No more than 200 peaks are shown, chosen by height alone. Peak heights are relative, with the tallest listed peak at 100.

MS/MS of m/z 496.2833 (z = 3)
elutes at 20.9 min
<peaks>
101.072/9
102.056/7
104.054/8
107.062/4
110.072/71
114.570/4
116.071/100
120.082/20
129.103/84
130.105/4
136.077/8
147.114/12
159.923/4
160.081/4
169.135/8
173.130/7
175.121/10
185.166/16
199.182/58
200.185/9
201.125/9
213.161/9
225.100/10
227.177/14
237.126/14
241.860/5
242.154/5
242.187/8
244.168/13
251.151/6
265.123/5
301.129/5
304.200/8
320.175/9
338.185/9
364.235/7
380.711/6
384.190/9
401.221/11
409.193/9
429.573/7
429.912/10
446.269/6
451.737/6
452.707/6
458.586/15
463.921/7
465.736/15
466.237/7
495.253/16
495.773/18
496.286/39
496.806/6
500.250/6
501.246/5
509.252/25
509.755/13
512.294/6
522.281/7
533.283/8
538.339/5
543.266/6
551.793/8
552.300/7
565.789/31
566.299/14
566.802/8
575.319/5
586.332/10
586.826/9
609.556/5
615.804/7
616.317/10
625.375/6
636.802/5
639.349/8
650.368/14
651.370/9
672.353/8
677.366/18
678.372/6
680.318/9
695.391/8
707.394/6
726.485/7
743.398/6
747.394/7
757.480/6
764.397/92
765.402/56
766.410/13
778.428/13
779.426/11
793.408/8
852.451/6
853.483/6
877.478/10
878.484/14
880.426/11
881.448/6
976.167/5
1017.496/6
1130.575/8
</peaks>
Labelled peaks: 116.07 y1 +P | 244.17 y2 +K | 304.20 y5^2 +HLI | 575.32 y9^2 | 429.57 y10^3 +H | 458.59 y11^3 +S | 201.13 b2 +LS | 338.19 b3 +H | 501.25 b4 +Y | 880.43 b7 +LEH | 1017.50 b8 +H | 509.25 b8^2 | 1130.58 b9 +L | 565.79 b9^2 | 320.18 b3-H2O | 500.25 b8-H2O^2 | 677.37 b11-H2O^2 | 173.13 a2 | 364.24 int. HLI | 102.06 E immonium | 110.07 H immonium | 136.08 Y immonium | 429.91 y10^3 13C | 509.76 b8^2 13C
Candidate: LSHYLEHHLIKP [firm]
Intensity explained: 30%
Source protein: Dissimilatory sulfite reductase (Desulfoviridin), alpha/beta subunit (DEACI_2560, A0A8S0W8K8)
Residues whose order the peaks leave open: L5-H7

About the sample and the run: This sample is of Acididesulfobacillus acetoxydans origin. Peptides were generated by digestion with trypsin. Recorded with HCD fragmentation (instrument: Orbitrap Exploris 480).